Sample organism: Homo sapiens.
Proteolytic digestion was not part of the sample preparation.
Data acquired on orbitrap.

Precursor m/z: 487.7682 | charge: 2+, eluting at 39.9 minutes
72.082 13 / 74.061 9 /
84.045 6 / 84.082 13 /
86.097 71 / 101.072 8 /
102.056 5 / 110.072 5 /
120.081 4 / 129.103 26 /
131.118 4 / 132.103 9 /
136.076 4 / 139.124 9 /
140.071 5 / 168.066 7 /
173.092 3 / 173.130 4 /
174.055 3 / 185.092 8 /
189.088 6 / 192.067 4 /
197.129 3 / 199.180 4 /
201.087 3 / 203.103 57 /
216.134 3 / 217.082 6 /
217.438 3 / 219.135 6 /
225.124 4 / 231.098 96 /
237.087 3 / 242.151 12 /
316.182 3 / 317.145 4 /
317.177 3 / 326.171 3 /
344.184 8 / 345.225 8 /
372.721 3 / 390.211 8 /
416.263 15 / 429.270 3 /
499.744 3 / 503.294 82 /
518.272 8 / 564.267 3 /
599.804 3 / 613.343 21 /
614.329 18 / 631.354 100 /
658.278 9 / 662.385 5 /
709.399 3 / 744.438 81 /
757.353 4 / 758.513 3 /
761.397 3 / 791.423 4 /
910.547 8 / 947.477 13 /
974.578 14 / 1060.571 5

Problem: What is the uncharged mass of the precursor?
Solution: Using (m/z − 1.00728) × 2, the mass is 973.522 Da.

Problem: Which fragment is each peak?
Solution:
m/z 132.10: y1+ +I
m/z 345.23: y3+ +GR
m/z 416.26: y4+ +A
m/z 503.29: y5+ +S
m/z 631.35: y6+ +Q
m/z 316.18: y6++
m/z 744.44: y7+ +I
m/z 372.72: y7++
m/z 231.10: b2+ +TE
m/z 344.18: b3+ +I
m/z 613.34: y6-H2O+
m/z 614.33: y6-NH3+
m/z 326.17: b3-H2O+
m/z 74.06: a1+
m/z 203.10: a2+
m/z 242.15: int. IQ
m/z 84.05: imm. E-H2O
m/z 86.10: imm. L/I
m/z 101.07: imm. Q
m/z 102.06: imm. E

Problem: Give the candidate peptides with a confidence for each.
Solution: TEIQSAGRI
Estimated confidence: very high

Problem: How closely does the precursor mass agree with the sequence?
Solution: Since the calculated m/z is 487.7669, the error works out to +2.7 ppm.

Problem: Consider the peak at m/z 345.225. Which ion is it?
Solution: It is y3+ at m/z 345.225: the last 3 residues (GRI), charge 1+.

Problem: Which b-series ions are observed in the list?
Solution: b2 and b3.

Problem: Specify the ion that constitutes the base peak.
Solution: What appears at m/z 631.354 is y6+, namely the last 6 residues (QSAGRI), charge 1+.